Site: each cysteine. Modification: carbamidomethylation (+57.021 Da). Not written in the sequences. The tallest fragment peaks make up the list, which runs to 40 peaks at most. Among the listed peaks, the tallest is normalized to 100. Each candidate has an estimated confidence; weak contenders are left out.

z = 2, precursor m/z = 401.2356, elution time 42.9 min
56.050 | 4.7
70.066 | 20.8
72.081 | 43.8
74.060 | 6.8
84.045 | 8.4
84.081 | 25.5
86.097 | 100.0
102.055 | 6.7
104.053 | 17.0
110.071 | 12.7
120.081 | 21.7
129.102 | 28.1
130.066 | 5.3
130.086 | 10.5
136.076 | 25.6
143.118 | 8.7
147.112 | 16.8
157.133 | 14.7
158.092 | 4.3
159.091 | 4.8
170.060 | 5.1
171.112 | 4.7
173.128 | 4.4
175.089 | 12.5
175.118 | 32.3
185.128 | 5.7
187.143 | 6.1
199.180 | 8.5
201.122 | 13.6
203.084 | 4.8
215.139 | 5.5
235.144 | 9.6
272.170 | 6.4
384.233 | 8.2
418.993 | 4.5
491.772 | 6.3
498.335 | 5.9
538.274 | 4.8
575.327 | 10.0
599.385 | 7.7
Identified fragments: 175.118: y1 +R | 272.170: y2 +P | 498.335: y4 +LI | 599.385: y5 +T | 203.084: b2 +MA | 158.092: y1-NH3 | 175.089: a2 | 70.066: imm. P | 74.060: imm. T | 86.097: imm. L/I | 104.053: imm. M
Interpretation: MATLIPR (confidence 95%)
Mods: none | Monoisotopic mass: 800.4578 Da | Precursor error: -1.5 ppm | Share of listed intensity explained: 39% | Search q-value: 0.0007 | Species: Nasonia vitripennis | Precursor neutral mass: 800.457 Da

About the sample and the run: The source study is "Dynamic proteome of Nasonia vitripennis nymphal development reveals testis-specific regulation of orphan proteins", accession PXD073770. Sample: Nasonia vitripennis. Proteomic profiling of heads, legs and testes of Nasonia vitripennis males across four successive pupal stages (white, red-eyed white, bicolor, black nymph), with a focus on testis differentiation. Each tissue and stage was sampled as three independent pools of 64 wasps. Proteins were cut into peptides with trypsin. Spectra were acquired on Q Exactive HF.